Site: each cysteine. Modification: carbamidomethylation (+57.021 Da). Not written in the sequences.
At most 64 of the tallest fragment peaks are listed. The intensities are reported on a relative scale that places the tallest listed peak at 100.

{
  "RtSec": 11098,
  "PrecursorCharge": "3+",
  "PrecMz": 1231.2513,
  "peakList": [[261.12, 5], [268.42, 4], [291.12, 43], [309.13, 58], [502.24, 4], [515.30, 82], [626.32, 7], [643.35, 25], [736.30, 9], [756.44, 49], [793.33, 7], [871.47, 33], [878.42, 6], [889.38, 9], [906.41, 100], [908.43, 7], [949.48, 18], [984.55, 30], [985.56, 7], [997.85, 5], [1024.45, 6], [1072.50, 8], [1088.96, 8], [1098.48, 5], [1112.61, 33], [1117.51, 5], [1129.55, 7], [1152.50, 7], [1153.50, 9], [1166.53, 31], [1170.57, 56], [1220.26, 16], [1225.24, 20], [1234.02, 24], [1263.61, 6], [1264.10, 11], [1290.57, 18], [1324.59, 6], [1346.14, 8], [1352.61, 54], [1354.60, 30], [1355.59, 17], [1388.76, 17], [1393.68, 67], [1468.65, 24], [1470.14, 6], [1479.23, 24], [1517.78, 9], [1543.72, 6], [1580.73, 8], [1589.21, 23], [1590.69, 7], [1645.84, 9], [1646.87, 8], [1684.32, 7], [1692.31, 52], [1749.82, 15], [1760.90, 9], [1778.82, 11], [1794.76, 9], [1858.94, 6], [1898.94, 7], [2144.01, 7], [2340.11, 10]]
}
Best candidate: HGNPNSEGLPYWPVMDHDEQYLQLDIQPSVGR
Confidence in the match: 99%
Modifications: none | Molecular formula: C163H239N45O52S | Error: +4.3 ppm | Intensity explained: 81% | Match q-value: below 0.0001 | Source protein: Pyrethroid hydrolase Ces2e (Ces2e, Q8BK48) | Protein's organism: Mus musculus | Precursor neutral mass: 3690.732 Da | Order not shown by the fragments: H1-N3, P4-E7, P13-V14, M15-D16, E19-Q20, P28-R32
Peak identities:
261.12,int(PY)
291.12,b3-H2O
309.13,b3
502.24,b10 2+
515.30,y5
626.32,y6-NH3
643.35,y6
736.30,b7
756.44,y7
793.33,b8
871.47,y8
889.38,b9-NH3
906.41,b9
949.48,y16 2+
984.55,y9
1072.50,y18 2+
1112.61,y10
1152.50,b20 2+
1166.53,b11
1170.57,y20 2+
1225.24,parent-H2O 3+
1234.02,b21 2+
1263.61,y21 2+
1264.10,y21 2+ M+1
1290.57,b22 2+
1352.61,b12
1354.60,b23 2+
1388.76,y12
1393.68,y23 2+
1468.65,b25 2+
1580.73,b27-NH3 2+
1589.21,b27 2+
1645.84,y14
1692.31,y29 2+
1760.90,y15
2144.01,y18
2340.11,y20

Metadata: The material is from Mus musculus. Sample conditions: material: primary hepatocytes; genotype: liver-specific Cluh knockout. Proteolysis was carried out with trypsin. Spectra were recorded on Q Exactive using HCD fragmentation.